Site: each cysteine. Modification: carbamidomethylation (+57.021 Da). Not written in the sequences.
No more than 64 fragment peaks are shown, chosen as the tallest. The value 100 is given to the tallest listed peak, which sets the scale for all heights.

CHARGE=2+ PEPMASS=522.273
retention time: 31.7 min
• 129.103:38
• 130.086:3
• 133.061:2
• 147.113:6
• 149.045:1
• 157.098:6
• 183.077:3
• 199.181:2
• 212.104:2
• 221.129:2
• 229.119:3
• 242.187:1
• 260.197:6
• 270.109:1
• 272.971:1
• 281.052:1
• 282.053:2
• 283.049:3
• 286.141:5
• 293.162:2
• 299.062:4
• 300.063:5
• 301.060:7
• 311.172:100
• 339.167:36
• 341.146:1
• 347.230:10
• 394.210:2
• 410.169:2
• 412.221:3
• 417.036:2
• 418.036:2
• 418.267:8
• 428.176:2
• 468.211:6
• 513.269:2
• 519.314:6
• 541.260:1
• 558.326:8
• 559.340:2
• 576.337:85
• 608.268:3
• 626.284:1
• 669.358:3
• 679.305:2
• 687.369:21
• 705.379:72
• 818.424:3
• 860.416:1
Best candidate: [-17.0265]-QAGVEGTASLK
P(correct): 99%
Close rivals: none in contention
Molecular formula: C44H74N12O17 | Bond coverage: 8 of 10 | Order not shown by the fragments: Q1-A2, G3-V4
Assignments:
m/z 147.11: y(1)
m/z 260.20: y(2)
m/z 347.23: y(3)
m/z 418.27: y(4)
m/z 519.31: y(5)
m/z 576.34: y(6)
m/z 705.38: y(7)
m/z 183.08: b(2)
m/z 339.17: b(4)
m/z 468.21: b(5)
m/z 626.28: b(7)
m/z 129.10: y(1)-H2O
m/z 130.09: y(1)-NH3
m/z 242.19: y(2)-H2O
m/z 558.33: y(6)-H2O
m/z 687.37: y(7)-H2O
m/z 394.21: y(8)-NH3++
m/z 608.27: b(7)-H2O
m/z 679.31: b(8)-H2O
m/z 212.10: a(3)
m/z 311.17: a(4)
m/z 513.27: p-H2O++
m/z 157.10: GV internal
m/z 229.12: VE internal
m/z 286.14: GVE internal

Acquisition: This sample is of Homo sapiens origin. Protein cleavage by trypsin. Fragmentation was carried out by HCD.